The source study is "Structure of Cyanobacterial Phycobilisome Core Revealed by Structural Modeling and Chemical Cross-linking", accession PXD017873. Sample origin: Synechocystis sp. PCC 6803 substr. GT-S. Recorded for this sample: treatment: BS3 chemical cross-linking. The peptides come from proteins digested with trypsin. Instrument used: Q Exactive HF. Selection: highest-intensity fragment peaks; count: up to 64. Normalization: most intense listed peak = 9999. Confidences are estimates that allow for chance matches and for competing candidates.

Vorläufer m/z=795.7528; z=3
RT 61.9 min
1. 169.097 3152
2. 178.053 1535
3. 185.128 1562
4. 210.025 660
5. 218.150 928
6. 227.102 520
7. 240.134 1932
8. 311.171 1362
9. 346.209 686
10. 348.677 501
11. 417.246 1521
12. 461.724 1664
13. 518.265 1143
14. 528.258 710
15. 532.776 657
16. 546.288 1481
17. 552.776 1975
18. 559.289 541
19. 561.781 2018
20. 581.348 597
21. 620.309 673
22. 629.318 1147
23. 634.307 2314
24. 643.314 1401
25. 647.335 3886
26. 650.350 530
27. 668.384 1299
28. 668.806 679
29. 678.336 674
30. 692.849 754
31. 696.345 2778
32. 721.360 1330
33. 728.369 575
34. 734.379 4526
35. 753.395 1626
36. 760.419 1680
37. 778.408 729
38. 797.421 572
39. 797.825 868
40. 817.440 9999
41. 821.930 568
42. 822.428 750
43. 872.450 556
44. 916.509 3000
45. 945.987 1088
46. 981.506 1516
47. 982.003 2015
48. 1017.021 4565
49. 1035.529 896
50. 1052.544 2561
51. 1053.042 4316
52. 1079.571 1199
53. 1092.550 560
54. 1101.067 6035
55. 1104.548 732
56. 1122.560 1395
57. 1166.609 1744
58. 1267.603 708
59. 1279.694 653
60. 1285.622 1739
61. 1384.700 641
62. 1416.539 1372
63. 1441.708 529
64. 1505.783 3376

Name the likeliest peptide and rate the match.
AIPAAAFTHPEISYVGLTEAQAK
Assignment confidence: 99%

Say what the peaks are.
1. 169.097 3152 int PA
2. 178.053 1535 ?
3. 185.128 1562 b2
4. 210.025 660 ?
5. 218.150 928 y2
6. 227.102 520 int PE
7. 240.134 1932 int PAA
8. 311.171 1362 int PAAA
9. 346.209 686 y3
10. 348.677 501 ?
11. 417.246 1521 y4
12. 461.724 1664 ?
13. 518.265 1143 ?
14. 528.258 710 ?
15. 532.776 657 ?
16. 546.288 1481 y5
17. 552.776 1975 ?
18. 559.289 541 int PAAAFT
19. 561.781 2018 ?
20. 581.348 597 ?
21. 620.309 673 ?
22. 629.318 1147 y6-H2O
23. 634.307 2314 ?
24. 643.314 1401 ?
25. 647.335 3886 y6
26. 650.350 530 ?
27. 668.384 1299 ?
28. 668.806 679 ?
29. 678.336 674 ?
30. 692.849 754 ?
31. 696.345 2778 ?
32. 721.360 1330 ?
33. 728.369 575 ?
34. 734.379 4526 y21+++
35. 753.395 1626 y14++
36. 760.419 1680 y7
37. 778.408 729 ?
38. 797.421 572 ?
39. 797.825 868 ?
40. 817.440 9999 y8
41. 821.930 568 y15++
42. 822.428 750 y15++ 13C
43. 872.450 556 y16++
44. 916.509 3000 y9
45. 945.987 1088 y17++
46. 981.506 1516 y18++
47. 982.003 2015 y18++ 13C
48. 1017.021 4565 y19++
49. 1035.529 896 ?
50. 1052.544 2561 y20++
51. 1053.042 4316 y20++ 13C
52. 1079.571 1199 y10
53. 1092.550 560 y21-NH3++
54. 1101.067 6035 y21++
55. 1104.548 732 ?
56. 1122.560 1395 ?
57. 1166.609 1744 y11
58. 1267.603 708 ?
59. 1279.694 653 y12
60. 1285.622 1739 ?
61. 1384.700 641 ?
62. 1416.539 1372 ?
63. 1441.708 529 ?
64. 1505.783 3376 y14